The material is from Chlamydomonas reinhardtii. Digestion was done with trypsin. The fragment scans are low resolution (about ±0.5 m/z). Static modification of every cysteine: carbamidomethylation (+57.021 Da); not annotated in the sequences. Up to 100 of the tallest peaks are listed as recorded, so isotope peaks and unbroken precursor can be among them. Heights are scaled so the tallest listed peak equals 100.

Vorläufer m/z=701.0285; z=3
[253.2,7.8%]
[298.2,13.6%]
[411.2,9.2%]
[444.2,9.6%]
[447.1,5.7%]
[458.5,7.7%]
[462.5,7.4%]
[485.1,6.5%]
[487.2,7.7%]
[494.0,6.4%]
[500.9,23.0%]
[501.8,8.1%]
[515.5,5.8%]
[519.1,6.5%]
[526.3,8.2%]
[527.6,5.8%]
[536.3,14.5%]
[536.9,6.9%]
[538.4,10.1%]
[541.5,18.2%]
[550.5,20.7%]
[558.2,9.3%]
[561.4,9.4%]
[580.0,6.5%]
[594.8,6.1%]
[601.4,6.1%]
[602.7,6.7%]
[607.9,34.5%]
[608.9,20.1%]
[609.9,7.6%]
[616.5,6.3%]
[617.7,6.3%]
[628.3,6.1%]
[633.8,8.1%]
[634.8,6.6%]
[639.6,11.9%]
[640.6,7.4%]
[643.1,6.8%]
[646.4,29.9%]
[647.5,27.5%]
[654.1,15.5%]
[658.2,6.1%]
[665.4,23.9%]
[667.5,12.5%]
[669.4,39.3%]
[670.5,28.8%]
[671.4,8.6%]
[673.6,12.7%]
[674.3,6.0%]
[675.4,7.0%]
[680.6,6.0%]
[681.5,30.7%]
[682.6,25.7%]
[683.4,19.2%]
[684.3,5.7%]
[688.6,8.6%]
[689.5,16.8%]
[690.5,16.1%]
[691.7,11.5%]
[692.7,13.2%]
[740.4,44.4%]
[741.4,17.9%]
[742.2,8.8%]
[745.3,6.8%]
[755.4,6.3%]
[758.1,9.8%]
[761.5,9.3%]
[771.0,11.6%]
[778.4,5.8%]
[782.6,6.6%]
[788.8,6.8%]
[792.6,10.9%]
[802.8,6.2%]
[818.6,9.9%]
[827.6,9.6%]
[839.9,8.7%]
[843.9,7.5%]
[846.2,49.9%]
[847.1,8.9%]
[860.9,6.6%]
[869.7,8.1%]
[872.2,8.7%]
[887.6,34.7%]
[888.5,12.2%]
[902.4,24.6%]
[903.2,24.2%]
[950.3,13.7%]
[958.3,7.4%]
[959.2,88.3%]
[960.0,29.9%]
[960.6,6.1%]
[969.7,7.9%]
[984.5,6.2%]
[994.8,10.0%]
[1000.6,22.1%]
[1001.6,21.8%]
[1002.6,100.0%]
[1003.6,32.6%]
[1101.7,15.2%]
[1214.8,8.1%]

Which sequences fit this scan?
LALLDKTNMVDFAMDIYK - 99%

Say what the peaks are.
b3 298.2
b9^2 500.9
b5 526.3
y4 538.4
b10-18^2 541.5
b10^2 550.5
b11^2 607.9
y5 669.4
b12^2 681.5
y6 740.4
y6 isotope 741.4
b7 755.4
b14^2 782.6
y14^2 846.2
b8 869.7
y7 887.6
y7 isotope 888.5
y16^2 959.2
y8-18 984.5
y17^2 994.8
b9 1000.6
y8 1002.6
y8 isotope 1003.6
y9 1101.7
b11 1214.8

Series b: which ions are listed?
b3, b5, b7, b8, b9, b10, b11, b12 and b14.